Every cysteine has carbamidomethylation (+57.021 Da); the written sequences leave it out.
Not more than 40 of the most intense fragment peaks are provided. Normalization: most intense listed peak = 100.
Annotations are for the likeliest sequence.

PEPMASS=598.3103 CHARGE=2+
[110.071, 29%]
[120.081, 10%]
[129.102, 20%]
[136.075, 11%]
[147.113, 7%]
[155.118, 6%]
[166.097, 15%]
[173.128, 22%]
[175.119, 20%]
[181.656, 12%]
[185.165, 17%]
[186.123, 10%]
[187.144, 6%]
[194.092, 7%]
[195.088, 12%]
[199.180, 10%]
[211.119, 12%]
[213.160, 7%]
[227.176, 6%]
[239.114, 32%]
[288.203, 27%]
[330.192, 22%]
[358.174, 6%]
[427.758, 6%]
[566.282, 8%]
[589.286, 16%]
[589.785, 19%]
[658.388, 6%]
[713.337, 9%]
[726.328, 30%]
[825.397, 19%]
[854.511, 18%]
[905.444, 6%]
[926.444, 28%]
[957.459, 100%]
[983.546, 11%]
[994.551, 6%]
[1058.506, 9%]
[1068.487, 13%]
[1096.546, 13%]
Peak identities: 129.10 is a2, 136.08 is imm. Y, 175.12 is y1, 288.20 is y2, 566.28 is y4, 726.33 is y5, 825.40 is y6, 926.44 is y7, 1096.55 is y9
Candidate peptides:
  VGLTVCYDIR, probability 0.99
PTMs: only the fixed ones
Formula: C52H86N14O16S
Error: -0.5 ppm
Share of listed intensity explained: 28%
Cleavages seen: 7 of 9
Protein match: Hydrolase Rv0480c (Rv0480c, P9WJ01)
Position in protein: 141-150
Neutral mass: 1194.606 Da

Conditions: The biological source of the sample is Mycobacterium tuberculosis H37Rv. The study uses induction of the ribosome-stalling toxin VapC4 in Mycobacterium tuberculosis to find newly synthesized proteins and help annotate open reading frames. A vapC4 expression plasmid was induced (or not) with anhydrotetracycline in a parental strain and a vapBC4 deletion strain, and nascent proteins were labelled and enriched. The protease used was trypsin. Spectra were acquired on Orbitrap Eclipse.